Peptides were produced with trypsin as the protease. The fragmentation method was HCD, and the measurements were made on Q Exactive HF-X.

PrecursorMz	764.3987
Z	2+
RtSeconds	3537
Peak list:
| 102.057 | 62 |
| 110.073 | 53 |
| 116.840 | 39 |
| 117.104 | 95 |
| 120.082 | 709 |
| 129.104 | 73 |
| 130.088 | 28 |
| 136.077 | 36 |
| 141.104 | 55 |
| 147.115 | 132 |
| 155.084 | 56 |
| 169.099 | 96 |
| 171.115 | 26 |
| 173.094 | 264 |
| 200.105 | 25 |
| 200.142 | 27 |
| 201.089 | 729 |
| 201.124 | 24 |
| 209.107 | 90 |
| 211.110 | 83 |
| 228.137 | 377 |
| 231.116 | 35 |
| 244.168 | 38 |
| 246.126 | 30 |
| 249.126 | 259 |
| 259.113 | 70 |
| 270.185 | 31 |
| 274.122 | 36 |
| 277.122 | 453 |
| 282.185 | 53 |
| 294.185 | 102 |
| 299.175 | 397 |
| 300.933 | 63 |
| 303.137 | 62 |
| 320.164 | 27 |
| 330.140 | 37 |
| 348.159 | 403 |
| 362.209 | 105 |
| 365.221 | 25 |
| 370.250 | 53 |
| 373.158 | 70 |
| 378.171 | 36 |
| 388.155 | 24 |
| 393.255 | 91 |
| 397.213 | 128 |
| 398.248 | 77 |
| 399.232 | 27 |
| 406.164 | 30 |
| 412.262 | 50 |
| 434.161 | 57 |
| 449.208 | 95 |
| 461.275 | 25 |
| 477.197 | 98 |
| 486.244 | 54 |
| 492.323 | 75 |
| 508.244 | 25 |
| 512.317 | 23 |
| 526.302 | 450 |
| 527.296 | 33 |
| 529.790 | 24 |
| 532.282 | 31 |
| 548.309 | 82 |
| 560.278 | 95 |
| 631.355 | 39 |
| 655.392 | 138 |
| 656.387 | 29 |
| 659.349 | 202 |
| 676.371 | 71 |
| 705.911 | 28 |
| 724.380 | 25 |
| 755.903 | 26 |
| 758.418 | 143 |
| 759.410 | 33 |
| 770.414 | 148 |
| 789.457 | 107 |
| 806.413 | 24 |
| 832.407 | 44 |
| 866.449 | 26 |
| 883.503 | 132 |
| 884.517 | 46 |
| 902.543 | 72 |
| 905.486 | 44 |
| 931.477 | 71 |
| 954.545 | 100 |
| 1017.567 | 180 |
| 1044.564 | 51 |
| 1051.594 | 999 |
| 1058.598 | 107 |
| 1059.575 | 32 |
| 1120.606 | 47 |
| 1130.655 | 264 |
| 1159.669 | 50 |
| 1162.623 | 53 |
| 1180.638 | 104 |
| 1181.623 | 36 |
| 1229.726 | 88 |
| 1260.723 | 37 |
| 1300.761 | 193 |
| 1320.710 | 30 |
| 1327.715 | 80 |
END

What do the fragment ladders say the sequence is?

The precursor at m/z 764.3987, charge 2+, has a neutral mass of 1526.783 Da.

The y-ion series, read from the C-terminus, with a start of 19.018 (water plus a proton):
y1 147.115: +128.097 = K
y2 294.185: +147.070 = F
y3 393.255: +99.070 = V
y4 492.323: +99.068 = V
y5 655.392: +163.069 = Y
y6 770.414: +115.022 = D
y7 883.503: +113.089 = L/I
y8 954.545: +71.042 = A
y9 1051.594: +97.049 = P
y10 1180.638: +129.044 = E
y11 1327.715: +147.077 = F
Delta mass, final y ion to intact peptide (MH+): 200.08 = possibly A + E, or C + P (order not shown)

For the b series, read from the N-terminus and start from a proton (1.007):
b2 201.089: +200.082 = possibly A + E, or C + P (order not shown)
b3 348.159: +147.070 = F

What the steps support is [200.082 Da]FEPALDYVVFK; they leave the rest open. L is written for L/I.

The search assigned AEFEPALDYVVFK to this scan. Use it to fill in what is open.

AE accounts for the 200.082 gap (calc. 200.080).
Total: 1526.766 Da calculated, 1526.783 Da from the precursor.

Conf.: confident, 99%
Matched peaks: 102.057 = immonium E, 120.082 = immonium F, 129.104 = y1-H2O, 130.088 = y1-NH3, 136.077 = immonium Y, 141.104 = int. PA-CO, 147.115 = y1, 169.099 = int. PA, 173.094 = a2, 201.089 = b2, 249.126 = int. EF-CO, 259.113 = int. EF-H2O, 277.122 = int. EF, 282.185 = int. PAL, 294.185 = y2, 320.164 = a3, 348.159 = b3, 378.171 = int. DYV, 388.155 = int. EFE-H2O, 393.255 = y3, 397.213 = int. PALD, 406.164 = int. EFE, 492.323 = y4, 526.302 = y9++, 560.278 = int. PALDY, 655.392 = y5, 659.349 = int. PALDYV, 770.414 = y6, 883.503 = y7, 954.545 = y8, 1051.594 = y9, 1162.623 = y10-H2O, 1180.638 = y10, 1327.715 = y11
Likely also present: VQAVLDIIQSVSQK, 2+, precursor 764.45. Ions: 228.137 = b2, 299.175 = b3, 362.209 = y3, 461.275 = y4, 548.309 = y5, 676.371 = y6, 789.457 = y7, 902.543 = y8, 1017.567 = y9, 1130.655 = y10, 1229.726 = y11, 1300.761 = y12